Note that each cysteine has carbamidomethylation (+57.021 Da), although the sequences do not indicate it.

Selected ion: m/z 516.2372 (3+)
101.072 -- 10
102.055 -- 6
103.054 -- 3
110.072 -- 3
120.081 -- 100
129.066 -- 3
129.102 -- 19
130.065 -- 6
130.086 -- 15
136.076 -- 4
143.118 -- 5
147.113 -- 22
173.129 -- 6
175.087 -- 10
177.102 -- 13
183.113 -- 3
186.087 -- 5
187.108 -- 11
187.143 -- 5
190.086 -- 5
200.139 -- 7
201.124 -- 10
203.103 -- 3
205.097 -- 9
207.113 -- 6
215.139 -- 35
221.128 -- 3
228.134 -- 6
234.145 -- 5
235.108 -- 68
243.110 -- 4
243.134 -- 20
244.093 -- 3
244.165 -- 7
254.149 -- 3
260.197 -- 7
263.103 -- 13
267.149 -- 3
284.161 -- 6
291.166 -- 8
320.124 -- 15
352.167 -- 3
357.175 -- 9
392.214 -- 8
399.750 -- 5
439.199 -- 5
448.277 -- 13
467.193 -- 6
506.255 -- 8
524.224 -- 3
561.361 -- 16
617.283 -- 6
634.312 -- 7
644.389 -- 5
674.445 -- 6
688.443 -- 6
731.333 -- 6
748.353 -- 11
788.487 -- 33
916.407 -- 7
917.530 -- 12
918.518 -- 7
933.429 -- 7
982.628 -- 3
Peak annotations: 147.113 -> y1+ +K | 234.145 -> y2+ +S | 291.166 -> y3+ +G | 392.214 -> y4+ +T | 506.255 -> y5+ +N | 634.312 -> y6+ +Q | 748.353 -> y7+ +N | 933.429 -> y9+ +GQ | 263.103 -> b2+ +DF | 320.124 -> b3+ +G | 467.193 -> b4+ +F | 129.102 -> y1-H2O+ | 130.086 -> y1-NH3+ | 617.283 -> y6-NH3+ | 731.333 -> y7-NH3+ | 916.407 -> y9-NH3+ | 235.108 -> a2+ | 439.199 -> a4+ | 177.102 -> int. FG-CO | 186.087 -> int. GQ | 205.097 -> int. FG | 243.110 -> int. QN | 352.167 -> int. FGF | 101.072 -> immonium Q | 120.081 -> immonium F
Match: DFGFFGQNQNTGSK
ID confidence: near certain
PTMs: none | Elemental formula: C68H95N19O23 | Theoretical neutral mass: 1545.6848 Da | Precursor error: +3.2 ppm | Intensity explained: 56% | From protein: DnaJ homolog subfamily B member 9 (DNAJB9, Q9UBS3) | Residues: 121-134 | Species: Homo sapiens | Stretches of unproven order: D1-F2, G6-Q7

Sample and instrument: Sample species: Homo sapiens. Conditions of this sample: method: Q Exactive, LC-MS/MS. Protein cleavage by trypsin. Spectra were acquired by HCD fragmentation.